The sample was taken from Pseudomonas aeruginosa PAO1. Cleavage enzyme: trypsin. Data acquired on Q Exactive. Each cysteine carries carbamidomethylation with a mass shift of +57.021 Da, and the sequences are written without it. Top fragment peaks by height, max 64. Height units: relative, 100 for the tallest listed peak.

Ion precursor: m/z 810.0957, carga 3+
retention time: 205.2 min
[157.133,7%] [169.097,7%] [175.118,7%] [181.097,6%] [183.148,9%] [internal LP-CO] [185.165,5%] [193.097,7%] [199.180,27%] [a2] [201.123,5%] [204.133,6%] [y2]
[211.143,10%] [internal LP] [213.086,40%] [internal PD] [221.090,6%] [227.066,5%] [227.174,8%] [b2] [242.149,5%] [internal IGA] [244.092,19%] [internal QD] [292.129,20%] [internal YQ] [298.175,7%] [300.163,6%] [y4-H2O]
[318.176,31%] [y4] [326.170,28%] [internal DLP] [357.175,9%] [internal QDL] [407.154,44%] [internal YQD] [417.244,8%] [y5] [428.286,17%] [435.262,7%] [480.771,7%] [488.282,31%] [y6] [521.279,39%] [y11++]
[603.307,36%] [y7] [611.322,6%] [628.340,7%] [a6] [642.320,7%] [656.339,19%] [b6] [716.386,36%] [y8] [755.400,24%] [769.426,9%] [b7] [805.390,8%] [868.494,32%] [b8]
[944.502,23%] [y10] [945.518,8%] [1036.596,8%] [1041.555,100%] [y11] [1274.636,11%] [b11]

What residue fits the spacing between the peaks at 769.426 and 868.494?
It works out to 99.068, which fits valine (V) (residue mass 99.068).

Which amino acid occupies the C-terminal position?
K, that is, lysine.

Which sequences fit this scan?
LIGADWLVYQDLPDLIDAVGGGK
How sure: near certain

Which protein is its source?
Amidophosphoribosyltransferase (purF, Q51342), residues 427 to 449.